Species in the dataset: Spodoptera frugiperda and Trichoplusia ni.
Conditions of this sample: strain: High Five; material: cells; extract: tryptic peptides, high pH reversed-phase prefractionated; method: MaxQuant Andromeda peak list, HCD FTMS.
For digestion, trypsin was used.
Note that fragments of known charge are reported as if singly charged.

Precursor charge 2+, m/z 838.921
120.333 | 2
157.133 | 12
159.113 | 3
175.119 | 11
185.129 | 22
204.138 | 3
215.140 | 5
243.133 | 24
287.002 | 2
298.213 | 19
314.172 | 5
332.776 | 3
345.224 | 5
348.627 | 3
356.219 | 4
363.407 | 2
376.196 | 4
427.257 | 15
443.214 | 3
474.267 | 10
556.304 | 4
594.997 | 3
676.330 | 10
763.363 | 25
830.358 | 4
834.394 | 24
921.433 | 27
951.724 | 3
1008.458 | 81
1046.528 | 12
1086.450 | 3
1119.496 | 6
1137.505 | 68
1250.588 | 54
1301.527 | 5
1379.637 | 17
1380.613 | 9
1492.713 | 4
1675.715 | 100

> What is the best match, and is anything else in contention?
ALLELESSASSDEAVR
Chance of being right: 0.99

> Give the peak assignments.
157.133 a2
175.119 y1
185.129 b2
215.140 internal LE-CO
243.133 internal LE
298.213 b3
345.224 y3
356.219 internal LLE
427.257 b4
474.267 y4
676.330 y6
763.363 y7
834.394 y8
921.433 y9
1008.458 y10
1119.496 y11-H2O
1137.505 y11
1250.588 y12
1379.637 y13
1492.713 y14

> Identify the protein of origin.
Regulation of nuclear pre-mRNA domain-containing protein 1B (LOC113501343, A0A7E5WC95, Trichoplusia ni), residues 204 to 219.

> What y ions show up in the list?
y1, y3, y4, y6, y7, y8, y9, y10, y11, y12, y13 and y14.